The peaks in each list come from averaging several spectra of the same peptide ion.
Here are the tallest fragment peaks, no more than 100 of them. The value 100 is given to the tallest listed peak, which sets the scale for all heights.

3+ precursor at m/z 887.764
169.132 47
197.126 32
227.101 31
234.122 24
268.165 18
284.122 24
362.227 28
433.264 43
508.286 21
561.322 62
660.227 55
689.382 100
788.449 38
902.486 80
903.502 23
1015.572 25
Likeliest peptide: (itraq8)-GAQQVNLPVPEGC(cam)TDPVAENFD
Confidence: 0.90
Molecular formula: C107[13C]7H177N30[15N]O40S; Monoisotopic mass: 2660.2695 Da; Matched intensity: 93%; Bond coverage: 7 of 21
Ions assigned: 169.132 = PV-28 internal | 197.126 = PV internal | 227.101 = PE internal | 268.165 = PVA internal | 284.122 = PEG internal | 362.227 = b1 | 433.264 = b2 | 561.322 = b3 | 660.227 = PEGC(cam)TD internal | 689.382 = b4 | 788.449 = b5 | 902.486 = b6 | 903.502 = b6 13C | 1015.572 = b7

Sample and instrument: The sample was prepared from Arabidopsis thaliana. These are HCD spectra.